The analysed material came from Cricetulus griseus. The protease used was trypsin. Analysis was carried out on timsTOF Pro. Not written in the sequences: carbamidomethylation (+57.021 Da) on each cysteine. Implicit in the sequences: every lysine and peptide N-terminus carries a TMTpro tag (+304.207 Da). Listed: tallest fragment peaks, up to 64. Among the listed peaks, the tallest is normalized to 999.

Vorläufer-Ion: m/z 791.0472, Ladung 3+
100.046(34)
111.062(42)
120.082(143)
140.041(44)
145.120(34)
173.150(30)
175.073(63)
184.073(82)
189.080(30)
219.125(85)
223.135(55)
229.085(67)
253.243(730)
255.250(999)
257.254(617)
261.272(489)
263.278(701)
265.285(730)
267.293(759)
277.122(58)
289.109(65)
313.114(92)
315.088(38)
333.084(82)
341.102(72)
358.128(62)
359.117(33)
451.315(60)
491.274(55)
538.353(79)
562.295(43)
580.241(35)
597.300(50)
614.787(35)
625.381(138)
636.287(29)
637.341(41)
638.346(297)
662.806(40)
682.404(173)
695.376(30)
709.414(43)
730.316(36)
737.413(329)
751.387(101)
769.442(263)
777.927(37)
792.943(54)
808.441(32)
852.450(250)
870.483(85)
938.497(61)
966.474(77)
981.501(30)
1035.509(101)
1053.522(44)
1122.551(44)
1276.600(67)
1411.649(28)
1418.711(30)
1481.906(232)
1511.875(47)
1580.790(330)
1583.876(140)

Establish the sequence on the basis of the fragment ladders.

The precursor m/z of 791.0472 at charge 3+ translates to a neutral mass of 2370.120 Da.

The y series goes from the C-terminus, and its starting value is water plus a proton (19.018):
y1 451.315: +432.297 = K(+304.21)
y2 538.353: +87.038 = S
y3 625.381: +87.028 = S
y4 682.404: +57.023 = G
y5 769.442: +87.038 = S
y6 870.483: +101.041 = T
The last y ion falls 1500.64 short of MH+, which corresponds to an unassigned stretch

The b series is read from the N-terminus and starts from a proton (1.007):
b? 491.274: +490.267 = a gap that fits W, or A + D, or E + G, after taking off the terminal +304.21 (order open)
b? 638.346: +147.072 = F
b? 737.413: +99.067 = V
b? 852.450: +115.037 = D
b? 966.474: +114.024 = N
b? 1053.522: +87.048 = S

Between the cleavages of b 1053.522 and y 870.483, by the precursor mass: 448.13 = an unassigned stretch

The steps fix [490.267 Da]FVDNS[448.13 Da]TSGSSK, where a mass stands for residues that they leave open.

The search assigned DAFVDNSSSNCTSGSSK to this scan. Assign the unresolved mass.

490.267 Da is [TMTpro]-DA, whose residues add up to 490.271.
448.13 Da is SSNC[Carbamidomethyl], whose residues add up to 448.138.
Calculated mass 2370.125 Da; observed 2370.120 Da.

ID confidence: high, 99%
Assignments: 737.41 is b4, 638.35 is b3, 769.44 is y5, 852.45 is b5, 682.40 is y4, 120.08 is immonium F, 625.38 is y3, 1035.51 is b7-H2O, 870.48 is y6, 538.35 is y2, 966.47 is b6, 451.32 is y1, 491.27 is b2, 1053.52 is b7, 1122.55 is b8-H2O, 709.41 is a4